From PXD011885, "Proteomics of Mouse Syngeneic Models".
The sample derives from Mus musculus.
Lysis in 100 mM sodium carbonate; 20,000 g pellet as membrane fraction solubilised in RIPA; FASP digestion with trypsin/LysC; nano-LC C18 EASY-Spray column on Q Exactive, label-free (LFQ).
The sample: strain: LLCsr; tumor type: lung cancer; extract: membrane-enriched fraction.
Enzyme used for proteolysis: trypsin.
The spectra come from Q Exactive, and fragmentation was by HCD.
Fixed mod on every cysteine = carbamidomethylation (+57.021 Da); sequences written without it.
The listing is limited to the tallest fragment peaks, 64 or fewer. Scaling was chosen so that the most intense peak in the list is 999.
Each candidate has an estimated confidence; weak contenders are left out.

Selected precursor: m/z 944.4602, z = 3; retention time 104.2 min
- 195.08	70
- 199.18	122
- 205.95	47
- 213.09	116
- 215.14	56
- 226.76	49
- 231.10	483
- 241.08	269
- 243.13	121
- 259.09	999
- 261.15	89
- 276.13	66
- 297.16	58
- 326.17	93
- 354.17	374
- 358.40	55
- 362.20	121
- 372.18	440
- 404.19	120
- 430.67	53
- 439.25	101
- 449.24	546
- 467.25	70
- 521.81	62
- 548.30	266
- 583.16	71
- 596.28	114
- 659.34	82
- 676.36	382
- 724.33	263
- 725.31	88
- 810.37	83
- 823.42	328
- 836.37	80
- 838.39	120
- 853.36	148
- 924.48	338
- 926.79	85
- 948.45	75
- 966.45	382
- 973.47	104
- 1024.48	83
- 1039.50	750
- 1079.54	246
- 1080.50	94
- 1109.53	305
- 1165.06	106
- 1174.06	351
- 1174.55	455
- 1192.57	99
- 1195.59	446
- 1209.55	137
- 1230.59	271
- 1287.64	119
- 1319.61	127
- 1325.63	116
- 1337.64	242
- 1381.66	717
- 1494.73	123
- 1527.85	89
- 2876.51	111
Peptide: EELLESEEHLQLGEGVDTFQVSTNK
Confidence in the match: secure, 99%
Other contenders: none found
Modified residues: none; Chemical formula: C121H191N31O47; Precursor error: +2.8 ppm; Matched intensity: 71%; Bonds covered: 16 of 24; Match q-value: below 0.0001; Organism: Mus musculus; Precursor neutral mass: 2830.359 Da; Order not fixed by the main ion series: S6-L10, G13-E14, G15-V16, N24-K25
Interpreted peaks: 215.14 (internal-EL-CO); 231.10 (a2); 241.08 (b2-H2O); 243.13 (internal-EL); 259.09 (b2); 261.15 (y2); 276.13 (internal-FQ); 354.17 (b3-H2O); 362.20 (y3); 372.18 (b3); 449.24 (y4); 467.25 (b4-H2O); 548.30 (y5); 596.28 (b10-H2O++); 659.34 (y6-NH3); 676.36 (y6); 810.37 (b14-NH3++); 823.42 (y7); 838.39 (b15-H2O++); 924.48 (y8); 1039.50 (y9); 1109.53 (y20++); 1165.06 (y21-H2O++); 1174.06 (y21++); 1195.59 (y11); 1209.55 (b10); 1230.59 (y22++); 1319.61 (b11-H2O); 1337.64 (b11); 1381.66 (y13); 1494.73 (y14)